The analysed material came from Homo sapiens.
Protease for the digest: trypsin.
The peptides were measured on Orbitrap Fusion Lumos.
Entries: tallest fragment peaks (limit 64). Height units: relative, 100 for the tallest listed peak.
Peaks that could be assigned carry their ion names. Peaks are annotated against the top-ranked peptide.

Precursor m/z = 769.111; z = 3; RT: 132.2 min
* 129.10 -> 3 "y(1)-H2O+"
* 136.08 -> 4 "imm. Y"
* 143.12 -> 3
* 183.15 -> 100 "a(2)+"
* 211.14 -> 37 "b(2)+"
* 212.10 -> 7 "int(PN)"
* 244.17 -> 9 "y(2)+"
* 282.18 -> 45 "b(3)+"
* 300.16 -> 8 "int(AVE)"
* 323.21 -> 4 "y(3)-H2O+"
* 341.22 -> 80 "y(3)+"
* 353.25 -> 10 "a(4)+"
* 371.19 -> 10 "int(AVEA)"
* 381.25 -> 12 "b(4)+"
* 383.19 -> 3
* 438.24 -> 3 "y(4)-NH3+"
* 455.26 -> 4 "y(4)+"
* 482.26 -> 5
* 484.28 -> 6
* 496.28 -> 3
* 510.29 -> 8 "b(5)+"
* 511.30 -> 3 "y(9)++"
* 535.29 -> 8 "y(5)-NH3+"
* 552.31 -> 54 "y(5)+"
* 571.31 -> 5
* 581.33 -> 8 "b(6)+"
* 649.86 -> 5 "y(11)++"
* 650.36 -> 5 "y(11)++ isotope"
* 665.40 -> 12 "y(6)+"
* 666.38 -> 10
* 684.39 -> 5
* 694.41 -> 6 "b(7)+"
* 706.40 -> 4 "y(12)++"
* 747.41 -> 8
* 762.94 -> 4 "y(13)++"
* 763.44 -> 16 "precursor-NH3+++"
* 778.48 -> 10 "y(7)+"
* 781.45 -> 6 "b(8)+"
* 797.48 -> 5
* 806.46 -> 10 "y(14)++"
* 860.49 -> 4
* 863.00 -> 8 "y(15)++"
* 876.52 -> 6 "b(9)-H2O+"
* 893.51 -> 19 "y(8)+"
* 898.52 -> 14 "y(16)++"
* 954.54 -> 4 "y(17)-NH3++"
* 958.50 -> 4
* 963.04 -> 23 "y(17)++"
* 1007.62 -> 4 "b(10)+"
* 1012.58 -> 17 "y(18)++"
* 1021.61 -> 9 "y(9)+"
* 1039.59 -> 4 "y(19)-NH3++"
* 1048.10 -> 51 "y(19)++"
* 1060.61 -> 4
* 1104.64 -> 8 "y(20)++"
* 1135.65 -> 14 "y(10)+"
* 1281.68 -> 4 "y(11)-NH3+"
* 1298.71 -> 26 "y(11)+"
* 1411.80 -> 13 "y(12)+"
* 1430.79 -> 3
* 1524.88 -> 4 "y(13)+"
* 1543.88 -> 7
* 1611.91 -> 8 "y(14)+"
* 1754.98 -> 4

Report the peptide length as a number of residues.
It has 21 residues.

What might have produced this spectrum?
PIAVEALSLIYNKDLLPNPPK [99%]

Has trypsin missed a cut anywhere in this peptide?
1, located after K13.